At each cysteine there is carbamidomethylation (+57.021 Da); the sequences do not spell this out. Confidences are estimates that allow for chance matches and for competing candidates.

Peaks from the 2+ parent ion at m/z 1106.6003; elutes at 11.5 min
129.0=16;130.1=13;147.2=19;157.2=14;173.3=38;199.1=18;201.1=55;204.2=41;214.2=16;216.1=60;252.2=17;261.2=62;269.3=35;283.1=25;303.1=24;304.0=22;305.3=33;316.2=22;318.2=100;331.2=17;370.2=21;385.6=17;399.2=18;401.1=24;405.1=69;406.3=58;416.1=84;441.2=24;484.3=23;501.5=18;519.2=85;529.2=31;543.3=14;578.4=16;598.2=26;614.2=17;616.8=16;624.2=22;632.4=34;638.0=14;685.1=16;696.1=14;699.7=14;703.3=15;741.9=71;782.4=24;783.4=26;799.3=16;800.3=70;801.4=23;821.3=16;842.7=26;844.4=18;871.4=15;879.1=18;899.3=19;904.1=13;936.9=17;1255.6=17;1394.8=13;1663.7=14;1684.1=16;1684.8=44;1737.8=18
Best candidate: LSSQISDLLTRPTPALNSGGGK
Certainty: 99%
Lower-ranked matches: -
Mods: none | Elemental formula: C94H162N28O33 | Explained intensity: 56% | Cleavages seen: 15 of 21 | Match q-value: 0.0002 | Order not fixed by the main ion series: L1-S2, S3-Q4, T10-T13, P14-A15
Peak annotations: {"y1 +K": 147.2, "y2 +G": 204.2, "y3 +G": 261.2, "y4 +G": 318.2, "y5 +S": 405.1, "y6 +N": 519.2, "y7 +L": 632.4, "y9 +PA": 800.3, "y13": 1255.6, "y14^2 +L": 685.1, "y15^2 +L": 741.9, "y16^2 +D": 799.3, "y17^2 +S": 842.7, "y18^2 +I": 899.3, "b2 +LS": 201.1, "b4 +SQ": 416.1, "b5 +I": 529.2, "b8 +SDL": 844.4, "y1-H2O": 129.0, "y7-H2O": 614.2, "y9-NH3": 783.4, "b4-NH3": 399.2, "b6-H2O": 598.2, "b13-H2O": 1394.8, "a2": 173.3, "y8 or a7": 703.3, "y9+i": 801.4}

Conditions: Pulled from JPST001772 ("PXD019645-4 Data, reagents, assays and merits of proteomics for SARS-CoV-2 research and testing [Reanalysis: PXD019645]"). The protease here was trypsin. These spectra were measured on Orbitrap Fusion Lumos. MS2 resolution: low (0.5 m/z tolerance).